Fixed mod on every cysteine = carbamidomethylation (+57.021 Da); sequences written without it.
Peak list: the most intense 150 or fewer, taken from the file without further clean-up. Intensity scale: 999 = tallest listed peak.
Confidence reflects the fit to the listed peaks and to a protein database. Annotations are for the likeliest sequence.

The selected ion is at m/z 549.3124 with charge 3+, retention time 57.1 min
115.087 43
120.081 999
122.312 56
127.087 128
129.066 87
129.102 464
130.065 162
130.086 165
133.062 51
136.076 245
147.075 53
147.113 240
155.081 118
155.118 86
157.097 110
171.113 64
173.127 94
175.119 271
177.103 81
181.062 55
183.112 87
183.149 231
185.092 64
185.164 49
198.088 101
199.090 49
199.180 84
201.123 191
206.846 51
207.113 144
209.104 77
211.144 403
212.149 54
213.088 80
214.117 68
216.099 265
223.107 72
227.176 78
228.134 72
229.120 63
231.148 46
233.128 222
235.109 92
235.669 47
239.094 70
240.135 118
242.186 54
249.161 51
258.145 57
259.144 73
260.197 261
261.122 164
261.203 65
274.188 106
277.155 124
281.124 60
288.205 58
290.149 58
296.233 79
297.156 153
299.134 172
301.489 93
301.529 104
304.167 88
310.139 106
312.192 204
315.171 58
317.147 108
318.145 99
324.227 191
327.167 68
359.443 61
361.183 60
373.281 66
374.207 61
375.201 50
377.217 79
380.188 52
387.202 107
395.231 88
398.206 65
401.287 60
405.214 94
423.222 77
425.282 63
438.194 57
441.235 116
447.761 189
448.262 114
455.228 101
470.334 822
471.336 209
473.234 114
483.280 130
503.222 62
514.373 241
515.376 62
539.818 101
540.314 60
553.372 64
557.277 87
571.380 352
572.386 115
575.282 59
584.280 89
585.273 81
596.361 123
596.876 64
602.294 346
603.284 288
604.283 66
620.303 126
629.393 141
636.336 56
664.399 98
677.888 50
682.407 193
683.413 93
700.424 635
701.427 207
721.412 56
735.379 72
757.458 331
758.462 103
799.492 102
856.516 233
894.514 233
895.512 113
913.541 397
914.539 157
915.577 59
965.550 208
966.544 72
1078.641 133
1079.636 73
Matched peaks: 120.081 is imm F, 129.102 is y1-H2O, 130.086 is y1-NH3, 147.113 is y1, 157.097 is internal VG, 171.113 is internal IG, 173.127 is internal TV-CO, 183.112 is internal TV-H2O, 183.149 is internal PL-CO, 198.088 is b2-H2O, 199.180 is internal LI-CO, 201.123 is internal TV, 211.144 is internal PL, 212.149 is internal PL 13C, 214.117 is internal GGV, 216.099 is b2, 227.176 is internal LI, 228.134 is internal IGG, 229.120 is internal VE, 235.669 is y4++, 240.135 is internal TVG-H2O, 242.186 is y2-H2O, 258.145 is internal TVG, 260.197 is y2, 261.203 is y2 13C, 299.134 is b3-H2O, 304.167 is internal VGF, 312.192 is internal TPL, 317.147 is b3, 324.227 is internal PLI, 373.281 is y3, 375.201 is internal GFIG, 398.206 is b4-H2O, 405.214 is internal TVGF, 441.235 is internal ETPL, 455.228 is b5-H2O, 470.334 is y4, 471.336 is y4 13C, 473.234 is b5, 553.372 is y5-H2O, 571.380 is y5, 572.386 is y5 13C, 602.294 is b6-H2O, 603.284 is b6-NH3, 604.283 is b6-NH3 13C, 620.303 is b6, 682.407 is y6-H2O, 683.413 is y6-H2O 13C, 700.424 is y6, 701.427 is y6 13C, 799.492 is y7, 856.516 is y8, 913.541 is y9, 914.539 is y9 13C
Putative peptide: TNTVGFIGGVETPLIK - 0.99
Modified residues: none
Formula: C75H124N18O23
Mass error: +4.1 ppm
Explained intensity: 56%
Bond coverage: 13 of 15
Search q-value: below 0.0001
Precursor neutral mass: 1644.915 Da
Order not fixed by the main ion series: T1-N2, V4-G5
Probable second peptide in the scan: QKVDFAGPYLLAHQDLLIR (4+), giving 175.119 is y1, 288.205 is y2, 401.287 is y3, 514.373 is y4, 757.458 is y6, 894.514 is y7, 965.550 is y8, 1078.641 is y9

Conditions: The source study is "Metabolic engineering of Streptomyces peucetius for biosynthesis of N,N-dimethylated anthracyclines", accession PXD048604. The specimen is from Streptomyces peucetius subsp. caesius. Cleavage enzyme: trypsin. Fragmentation: HCD; instrument: Q Exactive HF.